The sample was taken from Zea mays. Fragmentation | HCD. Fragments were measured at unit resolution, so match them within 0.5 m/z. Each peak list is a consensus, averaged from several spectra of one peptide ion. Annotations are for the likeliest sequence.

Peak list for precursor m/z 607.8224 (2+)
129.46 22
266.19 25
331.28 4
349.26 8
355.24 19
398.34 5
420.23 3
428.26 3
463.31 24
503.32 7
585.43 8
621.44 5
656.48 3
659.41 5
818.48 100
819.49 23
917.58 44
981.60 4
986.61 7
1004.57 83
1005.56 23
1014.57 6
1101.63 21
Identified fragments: y3-H2O = 331.28 | y3 = 349.26 | y4 = 463.31 | y6-NH3 = 659.41 | y8 = 818.48 | y8 13C = 819.49 | y9 = 917.58 | b10 = 981.60 | y10-H2O = 986.61 | y10 = 1004.57 | y10 13C = 1005.56 | y11 = 1101.63
Likeliest peptide: IPSVAANVNDSK
How sure: confident
Not ruled out: none
Formula: C51H87N15O19; Calculated mass: 1213.6303 Da; Cleavages seen: 7 of 11; Residues whose order the peaks leave open: A5-V8, S11-K12